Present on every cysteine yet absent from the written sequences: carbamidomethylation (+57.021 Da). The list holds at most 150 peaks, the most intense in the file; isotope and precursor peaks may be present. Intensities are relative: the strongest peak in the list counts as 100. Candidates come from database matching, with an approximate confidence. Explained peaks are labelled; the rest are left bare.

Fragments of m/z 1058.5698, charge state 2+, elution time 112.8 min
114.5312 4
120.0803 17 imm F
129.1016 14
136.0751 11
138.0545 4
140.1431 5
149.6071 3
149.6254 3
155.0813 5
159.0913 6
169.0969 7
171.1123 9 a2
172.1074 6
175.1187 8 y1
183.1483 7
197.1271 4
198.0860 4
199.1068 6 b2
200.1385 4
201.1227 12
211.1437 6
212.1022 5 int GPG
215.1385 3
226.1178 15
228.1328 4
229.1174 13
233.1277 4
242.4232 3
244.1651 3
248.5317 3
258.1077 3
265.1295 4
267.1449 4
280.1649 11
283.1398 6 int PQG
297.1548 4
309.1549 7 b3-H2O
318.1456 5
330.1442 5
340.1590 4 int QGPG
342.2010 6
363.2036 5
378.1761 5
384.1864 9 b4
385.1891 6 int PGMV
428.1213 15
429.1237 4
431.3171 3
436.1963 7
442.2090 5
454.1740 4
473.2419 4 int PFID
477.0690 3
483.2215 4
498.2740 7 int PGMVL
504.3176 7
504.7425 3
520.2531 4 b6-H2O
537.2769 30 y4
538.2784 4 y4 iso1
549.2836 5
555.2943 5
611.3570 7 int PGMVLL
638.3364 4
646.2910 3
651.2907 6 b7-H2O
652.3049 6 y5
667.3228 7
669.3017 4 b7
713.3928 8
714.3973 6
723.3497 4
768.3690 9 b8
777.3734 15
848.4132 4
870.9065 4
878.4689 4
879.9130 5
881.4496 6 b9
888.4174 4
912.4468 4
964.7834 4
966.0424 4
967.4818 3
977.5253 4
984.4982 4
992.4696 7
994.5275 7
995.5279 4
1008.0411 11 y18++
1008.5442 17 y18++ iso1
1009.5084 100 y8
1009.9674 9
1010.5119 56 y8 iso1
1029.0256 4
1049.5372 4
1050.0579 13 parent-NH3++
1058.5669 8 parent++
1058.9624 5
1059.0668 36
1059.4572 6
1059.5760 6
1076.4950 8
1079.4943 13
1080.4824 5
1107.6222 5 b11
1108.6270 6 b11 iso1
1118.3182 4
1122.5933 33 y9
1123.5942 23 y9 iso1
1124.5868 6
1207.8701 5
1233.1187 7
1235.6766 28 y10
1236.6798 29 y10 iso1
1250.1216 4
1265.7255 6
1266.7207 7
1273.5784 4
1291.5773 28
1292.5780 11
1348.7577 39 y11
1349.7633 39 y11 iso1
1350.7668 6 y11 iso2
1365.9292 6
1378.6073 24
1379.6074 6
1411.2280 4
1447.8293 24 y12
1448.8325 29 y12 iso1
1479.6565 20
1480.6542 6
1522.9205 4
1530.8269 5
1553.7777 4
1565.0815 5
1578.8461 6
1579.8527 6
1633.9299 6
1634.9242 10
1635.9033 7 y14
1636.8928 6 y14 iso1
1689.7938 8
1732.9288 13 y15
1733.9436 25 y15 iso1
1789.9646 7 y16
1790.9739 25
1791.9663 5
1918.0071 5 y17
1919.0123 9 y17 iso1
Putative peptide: TPQGPGMVLLLPFIDSFQR
Conf.: 0.99
Modified residues: none | Calculated mass: 2115.1187 Da | Precursor error: +3.0 ppm | Matched intensity: 50% | Cleavages seen: 13 of 18 | Protein: Stomatin-like protein 1 (STOML1, Q9UBI4) | Residues: 98-116 | Species: Homo sapiens | Precursor neutral mass: 2115.125 Da | Order taken from the database: G6-M7, P12-I14, S16-Q18

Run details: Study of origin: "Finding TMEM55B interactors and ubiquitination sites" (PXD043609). The sample under study is from Homo sapiens. Experimental condition: strain: U2OS; material: cells; genotype: overexpression of TMEM55B-GFP; extract: GFP immunoprecipitation, gel bands. Enzyme used for proteolysis: trypsin. Precursors were fragmented using HCD; instrument: Orbitrap Fusion Lumos.